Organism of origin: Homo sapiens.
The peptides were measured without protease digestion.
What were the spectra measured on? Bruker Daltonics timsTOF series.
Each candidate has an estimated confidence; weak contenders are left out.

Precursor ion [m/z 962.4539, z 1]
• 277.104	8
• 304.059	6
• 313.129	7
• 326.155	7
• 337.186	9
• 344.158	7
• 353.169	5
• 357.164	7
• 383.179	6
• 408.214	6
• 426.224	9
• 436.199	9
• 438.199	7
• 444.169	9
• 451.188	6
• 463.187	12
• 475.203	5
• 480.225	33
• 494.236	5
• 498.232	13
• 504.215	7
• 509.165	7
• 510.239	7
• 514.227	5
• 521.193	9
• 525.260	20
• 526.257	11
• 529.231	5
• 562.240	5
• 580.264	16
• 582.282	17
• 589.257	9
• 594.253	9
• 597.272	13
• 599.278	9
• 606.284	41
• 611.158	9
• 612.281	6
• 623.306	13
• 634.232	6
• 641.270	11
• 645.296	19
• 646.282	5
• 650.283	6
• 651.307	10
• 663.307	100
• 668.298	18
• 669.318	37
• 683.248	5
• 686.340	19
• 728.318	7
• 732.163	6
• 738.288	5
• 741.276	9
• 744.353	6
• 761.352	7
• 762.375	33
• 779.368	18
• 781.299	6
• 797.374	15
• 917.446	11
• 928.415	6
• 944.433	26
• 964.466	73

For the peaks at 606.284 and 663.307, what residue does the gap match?
For a gap of 57.023, the match is glycine (G), with residue mass 57.021.

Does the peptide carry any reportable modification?
No, there is none to report.

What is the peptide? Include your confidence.
1. AEVGPAGSQF | almost certain, 99%

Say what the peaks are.
344.158 (int. AGSQ) | 438.199 (y4) | 525.260 (b6) | 526.257 (b6 M+1) | 582.282 (b7) | 589.257 (y6-NH3) | 606.284 (y6) | 645.296 (y7-H2O) | 646.282 (y7-NH3) | 651.307 (b8-H2O) | 663.307 (y7) | 669.318 (b8) | 744.353 (y8-H2O) | 762.375 (y8) | 779.368 (b9-H2O) | 797.374 (b9) | 944.433 (parent-H2O)

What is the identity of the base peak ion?
m/z 663.307, ion y7, the last 7 residues (GPAGSQF), charge 1+.

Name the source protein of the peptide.
Inactive rhomboid protein 1 (RHBDF1, Q96CC6), residues 715 to 724 (other genes whose proteins hold it: 1).

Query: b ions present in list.
b6, b7, b8 and b9.